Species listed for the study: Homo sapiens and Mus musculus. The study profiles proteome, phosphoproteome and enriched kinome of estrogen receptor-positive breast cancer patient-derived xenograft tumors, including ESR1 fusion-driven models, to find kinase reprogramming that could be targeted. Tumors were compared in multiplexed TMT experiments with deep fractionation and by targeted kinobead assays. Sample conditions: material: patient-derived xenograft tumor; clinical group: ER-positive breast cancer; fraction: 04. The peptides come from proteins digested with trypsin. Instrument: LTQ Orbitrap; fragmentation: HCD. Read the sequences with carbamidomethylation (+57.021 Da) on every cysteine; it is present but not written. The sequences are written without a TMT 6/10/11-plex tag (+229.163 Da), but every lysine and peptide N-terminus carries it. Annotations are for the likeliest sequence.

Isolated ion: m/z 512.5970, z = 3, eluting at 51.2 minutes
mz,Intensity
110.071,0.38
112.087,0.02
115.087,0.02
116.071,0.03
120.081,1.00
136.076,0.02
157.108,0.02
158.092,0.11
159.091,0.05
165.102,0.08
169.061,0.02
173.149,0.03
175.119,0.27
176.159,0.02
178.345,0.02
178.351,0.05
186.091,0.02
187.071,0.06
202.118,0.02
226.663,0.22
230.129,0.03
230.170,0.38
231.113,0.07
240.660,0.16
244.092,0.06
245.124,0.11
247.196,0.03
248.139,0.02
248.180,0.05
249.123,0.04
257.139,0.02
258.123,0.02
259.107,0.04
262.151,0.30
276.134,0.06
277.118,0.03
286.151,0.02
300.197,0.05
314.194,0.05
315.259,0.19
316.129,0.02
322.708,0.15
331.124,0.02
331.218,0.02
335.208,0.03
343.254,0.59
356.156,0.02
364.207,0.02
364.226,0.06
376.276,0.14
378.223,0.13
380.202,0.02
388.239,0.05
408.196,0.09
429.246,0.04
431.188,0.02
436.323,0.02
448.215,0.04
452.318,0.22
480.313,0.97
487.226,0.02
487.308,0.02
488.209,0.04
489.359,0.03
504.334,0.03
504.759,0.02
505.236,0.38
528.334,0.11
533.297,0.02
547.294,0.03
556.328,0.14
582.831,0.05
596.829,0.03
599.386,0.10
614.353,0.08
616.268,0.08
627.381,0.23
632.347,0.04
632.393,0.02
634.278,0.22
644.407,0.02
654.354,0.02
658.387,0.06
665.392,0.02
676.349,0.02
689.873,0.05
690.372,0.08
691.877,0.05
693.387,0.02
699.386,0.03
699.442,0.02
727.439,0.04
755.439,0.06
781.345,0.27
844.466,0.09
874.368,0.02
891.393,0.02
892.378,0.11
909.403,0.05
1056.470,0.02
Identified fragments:
  110.07 immonium H
  112.09 immonium R-NH3
  120.08 immonium F
  157.11 y1-H2O
  158.09 y1-NH3
  169.06 int(EG-H2O)
  175.12 y1
  187.07 int(EG)
  230.17 intact tag
  240.66 b2++
  244.09 int(EGG)
  245.12 y2-NH3
  248.14 int(FQ-CO)
  249.12 int(FE-CO)
  259.11 int(FE-H2O)
  262.15 y2
  276.13 int(FQ)
  277.12 int(FE)
  314.19 b3++
  315.26 a1
  331.12 int(GGES)
  343.25 b1
  378.22 b4++
  431.19 y4-NH3
  448.22 y4
  452.32 a2
  480.31 b2
  487.23 y5-H2O
  488.21 y5-NH3
  505.24 y5
  599.39 a3
  616.27 y6-H2O
  627.38 b3
  634.28 y6
  727.44 a4
  755.44 b4
  781.35 y7
  891.39 y8-H2O
  892.38 y8-NH3
  909.40 y8
  1056.47 y9
Putative IDs: {"LHFQFEGGESR": "99%"}
Molecular formula: C66[13C]4H103N18[15N]O20
Theoretical neutral mass: 1534.7731 Da
Matched intensity: 72%
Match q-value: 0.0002
Protein: Poly(ADP-ribose) glycohydrolase (PARG, Q86W56)
Organism: Homo sapiens
Neutral mass: 1534.769 Da